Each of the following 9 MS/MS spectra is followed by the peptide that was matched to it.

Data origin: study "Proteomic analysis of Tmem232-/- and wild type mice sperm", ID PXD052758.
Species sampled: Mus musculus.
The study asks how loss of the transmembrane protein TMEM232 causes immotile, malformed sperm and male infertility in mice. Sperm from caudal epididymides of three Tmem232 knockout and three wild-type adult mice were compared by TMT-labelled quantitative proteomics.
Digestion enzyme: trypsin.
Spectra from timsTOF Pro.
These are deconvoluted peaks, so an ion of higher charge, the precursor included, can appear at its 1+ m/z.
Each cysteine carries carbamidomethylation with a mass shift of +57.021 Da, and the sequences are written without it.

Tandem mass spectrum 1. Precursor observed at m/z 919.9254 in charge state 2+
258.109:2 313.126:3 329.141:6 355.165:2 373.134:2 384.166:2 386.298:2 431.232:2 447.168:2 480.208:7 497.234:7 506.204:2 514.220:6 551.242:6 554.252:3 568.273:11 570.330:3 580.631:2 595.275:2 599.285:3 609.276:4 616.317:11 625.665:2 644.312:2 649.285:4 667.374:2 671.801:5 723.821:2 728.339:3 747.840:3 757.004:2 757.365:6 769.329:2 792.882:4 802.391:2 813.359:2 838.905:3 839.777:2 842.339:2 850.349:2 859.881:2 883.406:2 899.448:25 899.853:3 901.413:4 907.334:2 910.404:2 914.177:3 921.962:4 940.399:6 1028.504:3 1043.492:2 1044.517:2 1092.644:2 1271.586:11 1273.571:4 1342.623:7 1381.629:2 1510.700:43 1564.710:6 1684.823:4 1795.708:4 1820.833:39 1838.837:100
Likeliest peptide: QEAPAAGGEEPWGQQQR (confidence 99%)
What each peak is: b2 (258.109); b3 (329.141); internal GGEE (373.134); y3 (431.232); b5-NH3 (480.208); b5 (497.234); b6-NH3 (551.242); b6 (568.273); y5-NH3 (599.285); y5 (616.317); y12^2+ (671.801); y6 (802.391); y7 (899.448); b10 (940.399); y8 (1028.504); y11 (1271.586); y12 (1342.623); y14 (1510.700); y15-NH3 (1564.710); parent (1838.837)

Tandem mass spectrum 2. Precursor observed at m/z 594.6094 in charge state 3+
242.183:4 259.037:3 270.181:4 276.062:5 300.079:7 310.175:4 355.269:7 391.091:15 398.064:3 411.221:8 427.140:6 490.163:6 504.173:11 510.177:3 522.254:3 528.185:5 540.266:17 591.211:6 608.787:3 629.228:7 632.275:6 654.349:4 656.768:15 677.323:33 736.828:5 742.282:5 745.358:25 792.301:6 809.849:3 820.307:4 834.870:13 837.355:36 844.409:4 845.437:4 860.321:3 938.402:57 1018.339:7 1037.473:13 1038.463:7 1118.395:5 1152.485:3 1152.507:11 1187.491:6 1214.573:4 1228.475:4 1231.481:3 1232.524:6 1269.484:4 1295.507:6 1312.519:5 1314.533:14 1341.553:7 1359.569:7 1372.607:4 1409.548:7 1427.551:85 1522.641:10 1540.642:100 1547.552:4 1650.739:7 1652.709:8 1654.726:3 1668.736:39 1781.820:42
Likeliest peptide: LKIDCDVTCHETYK (confidence 99%)
What each peak is: b2 (242.183); y2 (310.175); b3 (355.269); internal DCD (391.091); y3 (411.221); internal CHE (427.140); internal DCDV (490.163); internal IDCD (504.173); y4-H2O (522.254); internal TCHE (528.185); y4 (540.266); y10^2+ (656.768); y5 (677.323); b12^2+ (736.828); b6 (745.358); b13-NH3^2+ (809.849); y13^2+ (834.870); y6 (837.355); b7 (844.409); y7 (938.402); y8 (1037.473); y9 (1152.507); y10-NH3 (1295.507); y10 (1312.519); y11-H2O (1409.548); y11 (1427.551); y12-H2O (1522.641); y12 (1540.642); y13-H2O (1650.739); y13 (1668.736); parent (1781.820)

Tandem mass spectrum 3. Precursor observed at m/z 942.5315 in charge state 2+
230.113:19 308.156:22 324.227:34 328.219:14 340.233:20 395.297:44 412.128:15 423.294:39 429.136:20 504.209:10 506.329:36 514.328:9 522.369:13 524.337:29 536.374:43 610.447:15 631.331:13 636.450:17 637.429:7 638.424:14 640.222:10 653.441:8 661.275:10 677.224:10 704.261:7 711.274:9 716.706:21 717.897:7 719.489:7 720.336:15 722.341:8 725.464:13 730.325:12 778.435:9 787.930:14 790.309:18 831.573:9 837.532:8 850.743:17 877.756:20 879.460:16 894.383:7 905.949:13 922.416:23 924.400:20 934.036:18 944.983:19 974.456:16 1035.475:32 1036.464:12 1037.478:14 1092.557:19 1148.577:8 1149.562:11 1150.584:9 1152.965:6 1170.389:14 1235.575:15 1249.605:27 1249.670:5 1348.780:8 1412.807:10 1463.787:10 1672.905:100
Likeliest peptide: VIPILVTLLSDTDEEVK (confidence 99%)
What each peak is: internal IPI (324.227); internal TLL (328.219); a4 (395.297); b4 (423.294); internal PILVT (524.337); b5 (536.374); internal PILVTL (637.429); y6 (720.336); y14^2+ (787.930); b8-H2O (831.573); y9 (1035.475); y10 (1148.577); y11 (1249.605)

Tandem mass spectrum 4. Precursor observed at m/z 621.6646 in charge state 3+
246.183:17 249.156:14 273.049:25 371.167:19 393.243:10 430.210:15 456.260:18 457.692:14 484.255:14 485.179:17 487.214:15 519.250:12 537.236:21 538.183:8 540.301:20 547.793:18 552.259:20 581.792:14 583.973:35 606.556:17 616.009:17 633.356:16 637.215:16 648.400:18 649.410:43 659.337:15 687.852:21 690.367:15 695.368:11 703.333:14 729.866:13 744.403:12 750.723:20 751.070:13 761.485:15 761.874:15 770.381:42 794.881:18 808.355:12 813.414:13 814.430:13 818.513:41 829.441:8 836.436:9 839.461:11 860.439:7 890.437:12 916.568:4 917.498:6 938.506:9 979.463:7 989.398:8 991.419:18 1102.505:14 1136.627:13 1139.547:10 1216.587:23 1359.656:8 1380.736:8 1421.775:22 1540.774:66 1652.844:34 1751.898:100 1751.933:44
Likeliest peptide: LPICDKCGTGIVGVFVK (confidence 99%)
What each peak is: y2 (246.183); y3 (393.243); a4 (456.260); b4 (484.255); y6 (648.400); y13^2+ (690.367); y7 (761.485); y14-NH3^2+ (761.874); y14^2+ (770.381); y8 (818.513); b10 (1102.505); y11 (1136.627); y15 (1652.844)

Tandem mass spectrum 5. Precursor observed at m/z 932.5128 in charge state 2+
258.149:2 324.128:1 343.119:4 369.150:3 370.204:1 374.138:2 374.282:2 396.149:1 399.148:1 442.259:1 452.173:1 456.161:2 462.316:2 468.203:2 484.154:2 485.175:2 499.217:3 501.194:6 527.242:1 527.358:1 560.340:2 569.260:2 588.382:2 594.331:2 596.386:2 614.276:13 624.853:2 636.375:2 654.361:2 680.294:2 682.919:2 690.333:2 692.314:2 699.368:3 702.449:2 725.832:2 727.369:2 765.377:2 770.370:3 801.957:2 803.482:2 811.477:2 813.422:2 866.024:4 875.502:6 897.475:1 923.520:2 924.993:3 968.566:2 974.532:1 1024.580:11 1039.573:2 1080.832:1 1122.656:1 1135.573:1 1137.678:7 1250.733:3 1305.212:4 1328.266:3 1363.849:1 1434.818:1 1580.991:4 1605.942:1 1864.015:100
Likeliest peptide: DEQGALLLGHELQSLLK (confidence 90%)
What each peak is: b5 (501.194); y10-H2O^2+ (560.340); y5 (588.382); b6 (614.276); a7 (699.368); b7 (727.369); y15-NH3^2+ (801.957); b9 (897.475); parent-H2O^2+ (923.520); y9 (1024.580); y10 (1137.678); y11 (1250.733); y12 (1363.849)

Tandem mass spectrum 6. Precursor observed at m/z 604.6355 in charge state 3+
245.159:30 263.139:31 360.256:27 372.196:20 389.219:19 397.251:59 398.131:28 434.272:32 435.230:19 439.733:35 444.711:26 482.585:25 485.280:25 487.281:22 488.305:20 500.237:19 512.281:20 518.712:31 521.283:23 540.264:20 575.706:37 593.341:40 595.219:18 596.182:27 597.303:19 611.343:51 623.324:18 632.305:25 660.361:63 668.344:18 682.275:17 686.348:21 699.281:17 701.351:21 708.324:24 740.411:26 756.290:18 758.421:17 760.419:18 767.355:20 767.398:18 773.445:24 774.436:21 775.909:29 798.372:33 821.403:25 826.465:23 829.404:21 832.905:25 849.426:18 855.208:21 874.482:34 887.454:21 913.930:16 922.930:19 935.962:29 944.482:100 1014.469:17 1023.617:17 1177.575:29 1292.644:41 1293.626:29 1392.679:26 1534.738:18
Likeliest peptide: GVTYVNSFGEFVDLHK (confidence 90%)
What each peak is: y3 (397.251); y7-H2O^2+ (435.230); y4 (512.281); y5-H2O (593.341); y5 (611.343); y6-H2O (740.411); y6 (758.421); y7 (887.454); y8 (944.482); y11 (1292.644)

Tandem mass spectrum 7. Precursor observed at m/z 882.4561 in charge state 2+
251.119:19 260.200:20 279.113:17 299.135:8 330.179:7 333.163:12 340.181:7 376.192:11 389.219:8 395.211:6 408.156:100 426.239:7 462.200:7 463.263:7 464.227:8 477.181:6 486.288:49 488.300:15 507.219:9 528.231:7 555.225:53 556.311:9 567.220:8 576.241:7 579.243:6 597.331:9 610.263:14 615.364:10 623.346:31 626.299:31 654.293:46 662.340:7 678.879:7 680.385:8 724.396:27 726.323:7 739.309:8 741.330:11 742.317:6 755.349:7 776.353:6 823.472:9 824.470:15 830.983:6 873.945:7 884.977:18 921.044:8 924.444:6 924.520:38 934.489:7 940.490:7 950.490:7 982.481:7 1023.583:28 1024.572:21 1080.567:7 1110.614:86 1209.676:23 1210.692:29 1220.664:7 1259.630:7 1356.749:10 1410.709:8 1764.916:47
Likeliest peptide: FMEFVSVTVTHPELK (confidence 99%)
What each peak is: a2 (251.119); y2 (260.200); b2 (279.113); b3 (408.156); y4 (486.288); b4 (555.225); y5 (623.346); a5 (626.299); b5 (654.293); y12^2+ (678.879); y6 (724.396); b6 (741.330); y7 (823.472); parent-NH3^2+ (873.945); y8 (924.520); y9 (1023.583); y10 (1110.614); y11 (1209.676); y12 (1356.749)

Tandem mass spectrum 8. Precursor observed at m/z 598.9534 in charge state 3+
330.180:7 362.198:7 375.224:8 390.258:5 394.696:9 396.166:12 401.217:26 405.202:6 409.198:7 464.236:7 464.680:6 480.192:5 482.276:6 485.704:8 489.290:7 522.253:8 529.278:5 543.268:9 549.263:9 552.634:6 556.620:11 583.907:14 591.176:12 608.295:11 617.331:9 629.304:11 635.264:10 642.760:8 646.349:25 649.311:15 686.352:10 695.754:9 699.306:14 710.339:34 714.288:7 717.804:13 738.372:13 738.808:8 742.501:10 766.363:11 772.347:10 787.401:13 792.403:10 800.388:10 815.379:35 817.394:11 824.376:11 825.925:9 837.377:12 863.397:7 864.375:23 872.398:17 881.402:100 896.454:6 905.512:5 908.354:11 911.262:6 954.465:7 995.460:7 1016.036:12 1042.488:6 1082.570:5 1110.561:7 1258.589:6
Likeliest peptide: FTGHVSWVGNTSM(ox)EVK (confidence 90%)
What each peak is: y3 (375.224); y4 (522.253); b10^2+ (543.268); b6 (629.304); y6 (710.339); b7 (815.379); y7 (824.376); y8-H2O (863.397); y8-NH3 (864.375); y8 (881.402); b8-H2O (896.454)

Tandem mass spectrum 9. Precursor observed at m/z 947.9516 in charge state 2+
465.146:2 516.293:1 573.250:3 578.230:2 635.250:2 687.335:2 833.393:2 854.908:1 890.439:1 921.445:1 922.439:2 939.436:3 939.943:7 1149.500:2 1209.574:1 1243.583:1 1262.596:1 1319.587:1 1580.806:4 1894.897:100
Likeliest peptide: DAEKELCKEFENQVR (confidence 90%)
What each peak is: y4 (516.293); b5 (573.250); y13^2+ (854.908); y14^2+ (890.439); y7 (921.445); parent-NH3^2+ (939.436); parent-NH3^2+ M+1 (939.943); y9 (1209.574); parent (1894.897)